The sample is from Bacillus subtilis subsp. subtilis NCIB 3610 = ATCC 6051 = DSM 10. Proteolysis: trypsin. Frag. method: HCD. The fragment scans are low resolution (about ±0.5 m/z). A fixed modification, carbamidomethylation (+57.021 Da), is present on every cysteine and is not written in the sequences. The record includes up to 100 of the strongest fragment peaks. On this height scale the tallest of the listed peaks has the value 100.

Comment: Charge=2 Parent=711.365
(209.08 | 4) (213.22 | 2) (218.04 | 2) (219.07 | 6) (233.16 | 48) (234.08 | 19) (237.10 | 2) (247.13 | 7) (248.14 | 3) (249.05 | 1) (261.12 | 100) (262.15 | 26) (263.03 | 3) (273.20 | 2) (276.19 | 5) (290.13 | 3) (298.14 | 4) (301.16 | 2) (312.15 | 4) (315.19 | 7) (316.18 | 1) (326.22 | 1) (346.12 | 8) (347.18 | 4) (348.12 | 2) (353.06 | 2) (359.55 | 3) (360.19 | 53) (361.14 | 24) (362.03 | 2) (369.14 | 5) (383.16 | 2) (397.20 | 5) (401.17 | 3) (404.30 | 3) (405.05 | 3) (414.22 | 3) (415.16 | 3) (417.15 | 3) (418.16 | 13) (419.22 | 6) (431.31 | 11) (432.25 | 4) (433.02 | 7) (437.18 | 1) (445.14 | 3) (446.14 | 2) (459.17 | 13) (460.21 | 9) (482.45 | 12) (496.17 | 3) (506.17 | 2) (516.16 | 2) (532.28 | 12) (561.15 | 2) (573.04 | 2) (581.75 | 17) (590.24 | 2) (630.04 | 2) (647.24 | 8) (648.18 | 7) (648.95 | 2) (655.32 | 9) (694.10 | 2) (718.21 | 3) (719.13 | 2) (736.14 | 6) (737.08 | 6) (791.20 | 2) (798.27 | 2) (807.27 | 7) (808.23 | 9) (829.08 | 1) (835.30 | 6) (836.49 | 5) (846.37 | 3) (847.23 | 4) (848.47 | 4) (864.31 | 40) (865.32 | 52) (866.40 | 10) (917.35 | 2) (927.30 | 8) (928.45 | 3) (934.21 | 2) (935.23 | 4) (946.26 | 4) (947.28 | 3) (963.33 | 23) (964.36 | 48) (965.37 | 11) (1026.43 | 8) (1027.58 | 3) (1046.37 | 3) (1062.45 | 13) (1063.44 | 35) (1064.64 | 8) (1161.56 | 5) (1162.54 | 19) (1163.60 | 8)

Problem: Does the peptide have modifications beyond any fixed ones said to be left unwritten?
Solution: No, nothing to report.

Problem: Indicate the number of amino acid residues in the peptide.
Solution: It contains 13 residues.

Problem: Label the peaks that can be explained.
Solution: 418.16: y3, 590.24: y5, 647.24: y6, 807.27: y7, 864.31: y8, 963.33: y9, 482.45: y9++, 1062.45: y10, 1161.56: y11, 581.75: y11++, 655.32: y12++, 261.12: b2, 360.19: b3, 459.17: b4, 401.17: y3-NH3, 846.37: y8-H2O, 233.16: a2, 431.31: a4

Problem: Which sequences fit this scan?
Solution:
1) LFVVVGCGGDRDK 99%

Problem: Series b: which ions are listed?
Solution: b2, b3 and b4.

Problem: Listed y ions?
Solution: y3, y5, y6, y7, y8, y9, y10, y11 and y12.

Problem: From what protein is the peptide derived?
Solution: UDP-N-acetylmuramoyl-L-alanyl-D-glutamate--2,6-diaminopimelate ligase (murE, Q03523), residues 374 to 386.